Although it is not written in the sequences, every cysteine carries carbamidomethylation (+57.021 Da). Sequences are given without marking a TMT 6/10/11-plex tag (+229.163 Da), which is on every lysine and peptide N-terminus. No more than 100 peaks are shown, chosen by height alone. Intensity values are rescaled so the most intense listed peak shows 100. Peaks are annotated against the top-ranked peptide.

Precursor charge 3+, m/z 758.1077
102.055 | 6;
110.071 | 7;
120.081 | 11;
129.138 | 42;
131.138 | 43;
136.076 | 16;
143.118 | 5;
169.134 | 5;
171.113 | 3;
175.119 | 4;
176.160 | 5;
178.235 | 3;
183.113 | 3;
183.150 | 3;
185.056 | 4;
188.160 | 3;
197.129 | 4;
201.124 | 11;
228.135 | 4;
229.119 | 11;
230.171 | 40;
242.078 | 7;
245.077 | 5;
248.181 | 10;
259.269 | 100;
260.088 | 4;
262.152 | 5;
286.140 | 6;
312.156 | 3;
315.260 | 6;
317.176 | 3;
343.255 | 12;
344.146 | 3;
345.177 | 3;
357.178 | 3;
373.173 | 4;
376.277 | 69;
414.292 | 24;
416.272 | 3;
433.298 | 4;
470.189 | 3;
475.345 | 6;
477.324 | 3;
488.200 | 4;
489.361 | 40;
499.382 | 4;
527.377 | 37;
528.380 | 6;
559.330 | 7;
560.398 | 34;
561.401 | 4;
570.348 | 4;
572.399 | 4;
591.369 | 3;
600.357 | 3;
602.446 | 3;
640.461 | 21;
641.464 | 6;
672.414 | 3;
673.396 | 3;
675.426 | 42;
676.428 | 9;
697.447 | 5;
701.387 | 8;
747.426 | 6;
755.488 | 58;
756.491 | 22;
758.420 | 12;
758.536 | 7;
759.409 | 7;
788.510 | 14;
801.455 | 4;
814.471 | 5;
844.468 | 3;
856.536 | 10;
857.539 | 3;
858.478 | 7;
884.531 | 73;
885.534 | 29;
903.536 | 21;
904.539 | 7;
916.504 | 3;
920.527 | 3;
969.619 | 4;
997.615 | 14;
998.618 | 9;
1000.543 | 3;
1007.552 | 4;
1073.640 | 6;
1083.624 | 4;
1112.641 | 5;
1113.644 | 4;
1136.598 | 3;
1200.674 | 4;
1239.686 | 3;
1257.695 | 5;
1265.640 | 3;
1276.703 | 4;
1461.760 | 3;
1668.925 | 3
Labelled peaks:
mz,ion
376.277,y(1) +K
489.361,y(2) +L
560.398,y(3) +A
675.426,y(4) +D
788.510,y(5) +I
903.536,y(6) +D
1073.640,y(8) +GL
343.255,b(1) +I
414.292,b(2) +A
527.377,b(3) +I
640.461,b(4) +L
755.488,b(5) +D
884.531,b(6) +E
997.615,b(7) +I
1112.641,b(8) +D
1257.695,y(10)-H2O
315.260,a(1)
499.382,a(3)
856.536,a(6)
969.619,a(7)
143.118,internal-GL-CO
171.113,internal-GL
201.124,internal-LD-CO
229.119,internal-LD
242.078,internal-DSG-H2O
245.077,internal-DE
260.088,internal-DSG
286.140,internal-GLD
344.146,internal-DID
373.173,internal-IDSG
102.055,imm E
230.171,tag ion
129.138,tag reporter
131.138,tag reporter
528.380,b(3) iso1
561.401,y(3) iso1
641.464,b(4) iso1
676.428,y(4) iso1
756.491,b(5) iso1
857.539,a(6) iso1
885.534,b(6) iso1
904.539,y(6) iso1
998.618,b(7) iso1
1113.644,b(8) iso1
Best match: IAILDEIDSGLDIDALK
Match confidence: 0.99
Modified residues: only the fixed ones | Chemical formula: C96[13C]8H176N20[15N]2O33 | Share of listed intensity explained: 69% | Cleavages seen: 15 of 16 | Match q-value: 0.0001 | Source protein: Vegetative protein 296 (sufC, P80866) | Protein positions: 168-184 | Species: Bacillus subtilis | Observed mass: 2271.301 Da | Residues the ladder does not order: G10-L11

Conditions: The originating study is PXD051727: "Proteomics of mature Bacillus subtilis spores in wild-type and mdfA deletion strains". Organism of origin: Bacillus subtilis PY79. Conditions of this sample: strain: PY79; material: mature spores; extract: high pH reversed-phase peptide fraction; fraction: 4. Proteins were cut into peptides with trypsin. The instrument used was Orbitrap Fusion.